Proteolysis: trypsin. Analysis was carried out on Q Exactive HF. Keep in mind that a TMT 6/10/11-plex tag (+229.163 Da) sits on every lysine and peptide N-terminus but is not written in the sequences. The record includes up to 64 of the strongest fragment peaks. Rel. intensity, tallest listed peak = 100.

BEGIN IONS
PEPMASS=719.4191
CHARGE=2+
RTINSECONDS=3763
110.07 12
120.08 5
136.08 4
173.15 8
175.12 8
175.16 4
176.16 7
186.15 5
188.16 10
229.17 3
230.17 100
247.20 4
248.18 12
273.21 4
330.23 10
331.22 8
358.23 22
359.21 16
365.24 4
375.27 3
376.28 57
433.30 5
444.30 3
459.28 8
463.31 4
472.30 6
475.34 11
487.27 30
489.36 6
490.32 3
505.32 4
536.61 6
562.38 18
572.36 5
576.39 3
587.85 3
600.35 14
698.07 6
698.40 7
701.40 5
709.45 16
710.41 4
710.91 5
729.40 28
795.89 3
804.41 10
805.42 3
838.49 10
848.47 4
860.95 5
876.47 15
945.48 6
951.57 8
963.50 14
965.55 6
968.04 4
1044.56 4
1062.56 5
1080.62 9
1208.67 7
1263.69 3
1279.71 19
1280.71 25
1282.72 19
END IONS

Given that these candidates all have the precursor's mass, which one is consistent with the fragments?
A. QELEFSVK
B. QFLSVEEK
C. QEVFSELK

Answer: A
b and y ions matched: 14 for A, 5 for B and 7 for C.

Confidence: 0.99
Matched peaks: {"imm(F)": 120.08, "whole tag": 230.17, "a1": 330.23, "b1": 358.23, "y1": 376.28, "a2": 459.28, "y2": 475.34, "b2": 487.27, "y3": 562.38, "a3": 572.36, "b3": 600.35, "a4": 701.40, "y4": 709.45, "prec-H2O^2": 710.41, "prec-NH3^2": 710.91, "b4": 729.40, "y5": 838.49, "a5": 848.47, "b5": 876.47, "b6-H2O": 945.48, "y6": 951.57, "b6": 963.50, "b7-H2O": 1044.56, "b7": 1062.56, "y7": 1080.62}